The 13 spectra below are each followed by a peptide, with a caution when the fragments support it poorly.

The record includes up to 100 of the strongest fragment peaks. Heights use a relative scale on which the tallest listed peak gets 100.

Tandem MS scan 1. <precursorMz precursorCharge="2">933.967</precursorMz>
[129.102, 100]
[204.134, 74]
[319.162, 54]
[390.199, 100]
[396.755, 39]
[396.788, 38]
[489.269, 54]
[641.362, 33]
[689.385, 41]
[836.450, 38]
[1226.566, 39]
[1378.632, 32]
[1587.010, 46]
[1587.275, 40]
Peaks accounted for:
319.162  y2 +D[Carbamidomethyl]K
390.199  y3 +A
489.269  y4 +V
689.385  y6 +SL
836.450  y7 +F
1226.566  y10 +C[Carbamidomethyl]TE
641.362  b6
129.102  y1-H2O
First choice: IKENGVC[Carbamidomethyl]TEFSLVAD[Carbamidomethyl]K (25%); alternatively IKENGVC[Carbamidomethyl]TEFSLVADK[Carbamidomethyl] (10%)
The fragments leave the site open.

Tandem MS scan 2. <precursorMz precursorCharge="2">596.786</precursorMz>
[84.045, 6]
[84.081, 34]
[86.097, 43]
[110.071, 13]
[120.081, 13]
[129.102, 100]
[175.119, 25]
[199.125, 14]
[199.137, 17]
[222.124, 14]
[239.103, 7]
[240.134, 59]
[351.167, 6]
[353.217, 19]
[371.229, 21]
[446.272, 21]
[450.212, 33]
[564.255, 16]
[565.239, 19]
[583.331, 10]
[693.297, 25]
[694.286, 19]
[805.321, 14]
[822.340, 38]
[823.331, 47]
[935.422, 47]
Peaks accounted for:
175.119  y1 +R
450.212  y4 +GSM
564.255  y5 +N
693.297  y6 +E
822.340  y7 +E
935.422  y8 +I
371.229  b3 +EKI
805.321  y7-NH3
240.134  b2-H2O
353.217  b3-H2O
84.045  E-H2O immonium
84.081  K-NH3 immonium
86.097  L/I immonium
First choice: EKIEENGSMR (85%)
Mods: none; Cleavages seen: 6 of 9; Residues the ladder does not order: E1-K2, G7-M9

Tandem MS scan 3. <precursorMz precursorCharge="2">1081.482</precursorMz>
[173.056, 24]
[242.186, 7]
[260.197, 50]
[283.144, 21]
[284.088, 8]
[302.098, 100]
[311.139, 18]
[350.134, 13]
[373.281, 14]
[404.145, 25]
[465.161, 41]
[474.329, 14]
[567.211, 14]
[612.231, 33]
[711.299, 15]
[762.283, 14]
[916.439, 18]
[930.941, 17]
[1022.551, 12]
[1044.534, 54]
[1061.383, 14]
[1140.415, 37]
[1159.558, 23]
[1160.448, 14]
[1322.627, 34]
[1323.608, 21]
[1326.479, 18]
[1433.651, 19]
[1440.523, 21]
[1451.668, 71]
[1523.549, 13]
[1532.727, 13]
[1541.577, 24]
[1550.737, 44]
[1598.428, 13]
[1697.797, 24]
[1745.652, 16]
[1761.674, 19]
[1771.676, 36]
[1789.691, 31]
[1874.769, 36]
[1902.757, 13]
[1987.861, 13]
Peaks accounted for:
260.197  y2 +LK
373.281  y3 +I
474.329  y4 +T
1022.551  y9
1159.558  y10 +D[Cation:Na]
1322.627  y11 +Y
1451.668  y12 +E
1550.737  y13 +V
1697.797  y14 +F
930.941  y15++ +Y
173.056  b2 +DG
302.098  b3 +E
465.161  b4 +Y
612.231  b5 +F
711.299  b6 +V
1140.415  b9 +EYD[Cation:Na]
1326.479  b11 +GE
1440.523  b12 +N
1541.577  b13 +T
1789.691  b15 +FT
1902.757  b16 +I
242.186  y2-H2O
1433.651  y12-H2O
1532.727  y13-H2O
284.088  b3-H2O
1523.549  b13-H2O
1771.676  b15-H2O
1874.769  a16
283.144  int YF-CO
311.139  int YF
350.134  int GEY
First choice: DGEYFVEYDGENTFTILK, carrying a sodium ion in place of a proton (+21.982 Da) at an undetermined site (90%)

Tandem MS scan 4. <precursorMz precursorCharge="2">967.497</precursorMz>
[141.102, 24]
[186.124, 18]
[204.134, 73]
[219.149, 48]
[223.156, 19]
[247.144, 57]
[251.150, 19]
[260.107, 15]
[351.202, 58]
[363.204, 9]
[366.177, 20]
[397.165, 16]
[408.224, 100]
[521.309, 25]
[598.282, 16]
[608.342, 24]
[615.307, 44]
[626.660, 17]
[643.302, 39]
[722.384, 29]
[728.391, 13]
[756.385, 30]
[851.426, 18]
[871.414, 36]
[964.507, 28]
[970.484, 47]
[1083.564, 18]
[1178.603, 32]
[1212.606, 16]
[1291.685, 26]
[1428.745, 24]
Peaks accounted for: no ion series assigned
First choice: no reliable match

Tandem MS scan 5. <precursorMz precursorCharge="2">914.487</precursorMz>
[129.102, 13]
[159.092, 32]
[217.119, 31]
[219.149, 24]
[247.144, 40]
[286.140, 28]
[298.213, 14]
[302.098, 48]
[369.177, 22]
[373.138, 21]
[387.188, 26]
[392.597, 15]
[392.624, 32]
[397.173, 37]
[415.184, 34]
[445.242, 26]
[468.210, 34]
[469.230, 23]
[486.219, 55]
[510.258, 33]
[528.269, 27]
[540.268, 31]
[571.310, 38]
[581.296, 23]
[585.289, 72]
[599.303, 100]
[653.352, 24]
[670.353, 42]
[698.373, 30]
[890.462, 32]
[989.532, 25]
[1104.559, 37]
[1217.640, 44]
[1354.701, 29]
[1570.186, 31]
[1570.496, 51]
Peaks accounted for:
890.462  y8
989.532  y9 +V
1104.559  y10 +D
1217.640  y11 +I
1354.701  y12 +H
247.144  b2 +VF
129.102  y1-H2O
219.149  a2
First choice: VFVQHIDVLEN[Ammonia-loss]SLGFK (35%)

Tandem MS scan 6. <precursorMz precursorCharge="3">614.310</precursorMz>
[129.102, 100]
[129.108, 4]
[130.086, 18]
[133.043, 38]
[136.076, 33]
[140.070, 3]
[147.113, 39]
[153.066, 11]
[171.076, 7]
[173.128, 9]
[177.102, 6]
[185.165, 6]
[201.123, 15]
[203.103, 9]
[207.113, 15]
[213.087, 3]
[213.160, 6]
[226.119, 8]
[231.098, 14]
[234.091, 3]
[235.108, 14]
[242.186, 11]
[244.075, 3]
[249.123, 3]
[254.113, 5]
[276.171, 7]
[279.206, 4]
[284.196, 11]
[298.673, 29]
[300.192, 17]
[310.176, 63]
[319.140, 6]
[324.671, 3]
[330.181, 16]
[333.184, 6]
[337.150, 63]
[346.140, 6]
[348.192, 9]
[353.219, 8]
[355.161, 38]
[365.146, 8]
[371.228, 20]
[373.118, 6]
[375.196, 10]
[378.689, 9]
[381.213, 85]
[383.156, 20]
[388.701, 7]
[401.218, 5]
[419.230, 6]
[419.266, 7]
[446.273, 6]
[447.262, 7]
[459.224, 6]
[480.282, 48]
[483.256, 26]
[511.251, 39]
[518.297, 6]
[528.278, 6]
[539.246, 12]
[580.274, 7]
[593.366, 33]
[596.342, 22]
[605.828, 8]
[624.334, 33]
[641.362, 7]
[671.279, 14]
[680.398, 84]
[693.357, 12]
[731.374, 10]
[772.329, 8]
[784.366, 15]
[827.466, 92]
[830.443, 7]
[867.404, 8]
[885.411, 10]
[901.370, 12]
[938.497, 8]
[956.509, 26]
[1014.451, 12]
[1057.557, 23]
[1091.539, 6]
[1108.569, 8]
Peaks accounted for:
147.113  y1 +K
310.176  y2 +Y
381.213  y3 +A
480.282  y4 +V
593.366  y5 +L
680.398  y6 +S
827.466  y7 +F
956.509  y8 +E
1057.557  y9 +T
242.186  b2 +IK
371.228  b3 +E
624.334  b6 +N[Ammonia-loss]GV
784.366  b7 +C[Carbamidomethyl]
885.411  b8 +T
1014.451  b9 +E
129.102  y1-H2O
130.086  y1-NH3
938.497  y8-H2O
353.219  b3-H2O
867.404  b8-H2O
596.342  a6
173.128  int SL-CO
185.165  int LV-CO
201.123  int SL
203.103  int TE-CO
207.113  int FS-CO
213.087  int TE-H2O
213.160  int LV
231.098  int TE
235.108  int FS
254.113  int N[Ammonia-loss]GV
284.196  int LVA
300.192  int SLV
330.181  int FSL-H2O
337.150  int KEN[Ammonia-loss]-H2O
348.192  int FSL
355.161  int KEN[Ammonia-loss]
383.156  int EN[Ammonia-loss]GV
447.262  int FSLV
133.043  C(cam) immonium
136.076  Y immonium
First choice: IKEN[Ammonia-loss]GVC[Carbamidomethyl]TEFSLVAYK (70%)

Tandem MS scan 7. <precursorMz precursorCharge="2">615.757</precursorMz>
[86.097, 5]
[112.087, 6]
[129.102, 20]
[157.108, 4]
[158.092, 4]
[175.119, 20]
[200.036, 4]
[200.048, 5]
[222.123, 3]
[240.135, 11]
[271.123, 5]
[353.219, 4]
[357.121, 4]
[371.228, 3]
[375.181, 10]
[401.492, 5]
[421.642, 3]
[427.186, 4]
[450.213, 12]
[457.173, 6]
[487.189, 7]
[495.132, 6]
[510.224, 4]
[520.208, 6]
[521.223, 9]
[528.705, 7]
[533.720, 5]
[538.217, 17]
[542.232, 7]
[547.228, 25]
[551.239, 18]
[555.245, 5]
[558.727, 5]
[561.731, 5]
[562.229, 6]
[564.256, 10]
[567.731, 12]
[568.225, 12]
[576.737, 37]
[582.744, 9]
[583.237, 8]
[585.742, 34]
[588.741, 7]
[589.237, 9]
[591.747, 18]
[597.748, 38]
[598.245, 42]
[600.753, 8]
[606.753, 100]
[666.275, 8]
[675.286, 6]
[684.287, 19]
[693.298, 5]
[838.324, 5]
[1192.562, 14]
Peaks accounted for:
175.119  y1 +R
450.213  y4 +GSM
564.256  y5 +N
693.298  y6 +E
487.189  y8++ +IE[Cation:Ca]
551.239  y9++ +K
371.228  b3 +EKI
538.217  b4 +E[Cation:Ca]
838.324  b7 +ENG
528.705  b9++ +SM
157.108  y1-H2O
158.092  y1-NH3
375.181  y3-H2O
547.228  y5-NH3
675.286  y6-H2O
421.642  y7-H2O++
542.232  y9-H2O++
240.135  b2-H2O
353.219  b3-H2O
520.208  b4-H2O
510.224  a4
606.753  prec-H2O++
86.097  L/I immonium
112.087  R-NH3 immonium
First choice: EKIEENGSMR plus a calcium ion in place of two protons (+37.947 Da), site not determined (90%)

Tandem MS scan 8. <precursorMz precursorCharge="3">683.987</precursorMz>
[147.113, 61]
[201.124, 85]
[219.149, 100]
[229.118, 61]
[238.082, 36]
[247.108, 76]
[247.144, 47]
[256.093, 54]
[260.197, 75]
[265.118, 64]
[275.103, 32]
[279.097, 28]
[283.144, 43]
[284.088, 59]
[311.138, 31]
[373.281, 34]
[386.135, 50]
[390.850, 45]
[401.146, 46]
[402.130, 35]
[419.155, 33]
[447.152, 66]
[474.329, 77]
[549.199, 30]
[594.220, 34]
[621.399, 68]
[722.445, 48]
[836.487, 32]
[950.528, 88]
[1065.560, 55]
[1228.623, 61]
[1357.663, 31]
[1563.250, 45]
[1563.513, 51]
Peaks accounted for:
147.113  y1 +K
260.197  y2 +L
373.281  y3 +I
474.329  y4 +T
621.399  y5 +F
722.445  y6 +T
836.487  y7 +N
950.528  y9 +GG
1065.560  y10 +D
1228.623  y11 +Y
1357.663  y12 +E
284.088  b3 +D[Dehydrated]GE
447.152  b4 +Y
594.220  b5 +F
256.093  a3
419.155  a4
201.124  int VE-CO
219.149  int FV-CO
229.118  int VE
247.144  int FV
279.097  int YD
283.144  int YF-CO
311.138  int YF
First choice: D[Dehydrated]GEYFVEYDGGNTFTILK (65%); alternatively DGE[Dehydrated]YFVEYDGGNTFTILK (20%)
The fragments leave the site open.

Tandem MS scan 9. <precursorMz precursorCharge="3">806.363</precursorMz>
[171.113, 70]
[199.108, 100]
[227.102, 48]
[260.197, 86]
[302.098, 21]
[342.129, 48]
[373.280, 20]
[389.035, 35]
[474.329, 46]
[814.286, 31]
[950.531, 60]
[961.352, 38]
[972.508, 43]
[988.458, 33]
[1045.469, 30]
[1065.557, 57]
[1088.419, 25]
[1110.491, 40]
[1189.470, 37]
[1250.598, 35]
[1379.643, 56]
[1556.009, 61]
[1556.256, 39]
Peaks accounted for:
260.197  y2 +LK
373.280  y3 +I
474.329  y4 +T
950.531  y9
1065.557  y10 +D
1045.469  y18++
199.108  b2 +TP
814.286  b7
961.352  b8 +F
1189.470  b10 +VE
171.113  a2
227.102  int PE
First choice: TPEDGEYFVEYDGGNTFTILK with a sodium ion in place of a proton (+21.982 Da) (unlocalised) (90%)

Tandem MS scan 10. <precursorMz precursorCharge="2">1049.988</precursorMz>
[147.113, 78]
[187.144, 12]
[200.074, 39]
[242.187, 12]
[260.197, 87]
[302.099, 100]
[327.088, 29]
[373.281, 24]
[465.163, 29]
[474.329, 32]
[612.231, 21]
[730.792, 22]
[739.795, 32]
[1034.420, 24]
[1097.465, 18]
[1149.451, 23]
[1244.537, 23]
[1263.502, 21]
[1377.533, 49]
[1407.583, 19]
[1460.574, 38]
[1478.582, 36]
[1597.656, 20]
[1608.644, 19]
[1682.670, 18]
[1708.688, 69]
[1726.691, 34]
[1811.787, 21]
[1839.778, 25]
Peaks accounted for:
147.113  y1 +K
260.197  y2 +L
373.281  y3 +I
474.329  y4 +T
302.099  b3 +DGE
465.163  b4 +Y
612.231  b5 +F
1034.420  b8 +VEH[Carbamidomethyl]
1149.451  b9 +D
1263.502  b11 +GG
1377.533  b12 +N
1478.582  b13 +T
739.795  b13++
1726.691  b15 +FT
1839.778  b16 +I
242.187  y2-H2O
1460.574  b13-H2O
730.792  b13-H2O++
1708.688  b15-H2O
1811.787  a16
First choice: DGEYFVEH[Carbamidomethyl]DGGNTFTILK (60%); alternatively DGEYFVE[Carbamidomethyl]HDGGNTFTILK (10%)
The fragments leave the site open.

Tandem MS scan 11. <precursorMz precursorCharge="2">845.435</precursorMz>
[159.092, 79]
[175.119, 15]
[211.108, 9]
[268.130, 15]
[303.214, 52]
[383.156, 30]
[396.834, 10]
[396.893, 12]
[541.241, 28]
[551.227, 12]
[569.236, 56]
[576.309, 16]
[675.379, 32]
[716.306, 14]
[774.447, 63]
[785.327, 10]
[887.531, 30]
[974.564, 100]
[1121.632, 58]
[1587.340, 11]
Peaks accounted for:
175.119  y1 +R
303.214  y2 +K
576.309  y5 +ASD
675.379  y6 +V
774.447  y7 +V
887.531  y8 +I
974.564  y9 +S
1121.632  y10 +F
211.108  b2 +LN[Ammonia-loss]
268.130  b3 +G
383.156  b4 +D
569.236  b5 +W
716.306  b6 +F
551.227  b5-H2O
785.327  b7-H2O
541.241  a5
159.092  W immonium
First choice: LN[Ammonia-loss]GDWFSIVVASDKR (75%)

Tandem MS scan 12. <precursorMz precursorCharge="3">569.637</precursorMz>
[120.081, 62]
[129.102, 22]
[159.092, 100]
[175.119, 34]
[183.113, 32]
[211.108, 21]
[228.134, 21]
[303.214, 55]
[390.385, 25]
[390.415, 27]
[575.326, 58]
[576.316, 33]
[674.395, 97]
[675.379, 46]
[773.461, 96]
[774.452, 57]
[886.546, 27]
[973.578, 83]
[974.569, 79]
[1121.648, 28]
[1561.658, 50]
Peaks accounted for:
175.119  y1 +R
303.214  y2 +K
576.316  y5 +ASD
675.379  y6 +V
774.452  y7 +V
974.569  y9 +SI
1121.648  y10 +F
228.134  b2 +LN
211.108  b2-NH3
120.081  F immonium
159.092  W immonium
First choice: LNGDWFSIVVASDKR (85%)
Mods: none; Cleavages seen: 8 of 14; Residues the ladder does not order: L1-N2, G3-W5, S7-I8, A11-D13

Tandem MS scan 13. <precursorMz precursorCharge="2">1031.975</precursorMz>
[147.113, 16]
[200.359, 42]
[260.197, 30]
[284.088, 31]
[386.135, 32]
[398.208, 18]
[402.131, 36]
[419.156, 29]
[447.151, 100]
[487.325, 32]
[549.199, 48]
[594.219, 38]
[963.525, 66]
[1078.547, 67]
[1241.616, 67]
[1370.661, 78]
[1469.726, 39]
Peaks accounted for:
147.113  y1 +K
260.197  y2 +L
487.325  y4 +NI
963.525  y9
1078.547  y10 +D
1241.616  y11 +Y
1370.661  y12 +E
1469.726  y13 +V
284.088  b3 +D[Dehydrated]GE
447.151  b4 +Y
594.219  b5 +F
419.156  a4
First choice: D[Dehydrated]GEYFVEYDGGNTFNILK (65%); alternatively DGE[Dehydrated]YFVEYDGGNTFNILK (20%)
The fragments leave the site open.

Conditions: This one is from Rattus norvegicus. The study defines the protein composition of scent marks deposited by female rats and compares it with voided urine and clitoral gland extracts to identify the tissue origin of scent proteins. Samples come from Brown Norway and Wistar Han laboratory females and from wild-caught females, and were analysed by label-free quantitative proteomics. Scent marks, urine or clitoral gland extracts diluted in 25 mM ammonium bicarbonate, in-solution trypsin digestion; nanoLC C18 (50 cm) 3-40% acetonitrile gradient, Q Exactive or Q Exactive HF, DDA top-10 HCD, label-free quantification. Proteins were subjected to digestion with trypsin.